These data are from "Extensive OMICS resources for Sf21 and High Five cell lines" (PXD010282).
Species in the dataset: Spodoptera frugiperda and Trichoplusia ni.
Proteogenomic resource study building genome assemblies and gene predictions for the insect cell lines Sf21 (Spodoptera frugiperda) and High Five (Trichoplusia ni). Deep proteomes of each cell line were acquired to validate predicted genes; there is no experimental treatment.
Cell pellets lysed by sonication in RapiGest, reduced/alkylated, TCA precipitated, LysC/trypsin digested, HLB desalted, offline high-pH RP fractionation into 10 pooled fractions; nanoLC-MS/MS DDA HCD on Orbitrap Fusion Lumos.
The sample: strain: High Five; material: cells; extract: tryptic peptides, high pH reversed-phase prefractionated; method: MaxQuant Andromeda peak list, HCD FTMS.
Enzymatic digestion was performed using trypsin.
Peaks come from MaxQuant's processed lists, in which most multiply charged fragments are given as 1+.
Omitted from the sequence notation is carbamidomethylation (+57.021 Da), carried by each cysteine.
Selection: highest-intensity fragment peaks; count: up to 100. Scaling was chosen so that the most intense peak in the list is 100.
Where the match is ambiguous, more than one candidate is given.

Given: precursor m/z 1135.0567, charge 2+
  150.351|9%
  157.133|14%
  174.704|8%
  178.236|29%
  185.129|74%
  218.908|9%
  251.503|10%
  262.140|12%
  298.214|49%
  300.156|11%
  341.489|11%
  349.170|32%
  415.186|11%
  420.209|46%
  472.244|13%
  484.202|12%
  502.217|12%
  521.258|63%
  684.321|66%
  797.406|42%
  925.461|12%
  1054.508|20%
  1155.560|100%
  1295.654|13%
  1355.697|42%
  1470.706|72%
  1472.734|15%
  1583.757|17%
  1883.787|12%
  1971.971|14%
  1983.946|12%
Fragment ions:
m/z 262.140: y2 +DK
m/z 349.170: y3 +S
m/z 420.209: y4 +A
m/z 521.258: y5 +T
m/z 684.321: y6 +Y
m/z 797.406: y7 +L
m/z 925.461: y8 +Q
m/z 1054.508: y9 +E
m/z 1155.560: y10 +T
m/z 1470.706: y13 +N(deam)SI
m/z 1583.757: y14 +I
m/z 185.129: b2 +IA
m/z 298.214: b3 +L
m/z 1472.734: b14
m/z 157.133: a2
m/z 300.156: int. LAD
m/z 415.186: int. LADD
m/z 472.244: int. ITEQ
Ranking: {"IALADDSIN(deam)SITEQLYTASDK": 0.95}
Modified residues: deamidation on N9 | Mass error: -0.9 ppm | Cleavages seen: 13 of 20 | Taxon: Trichoplusia ni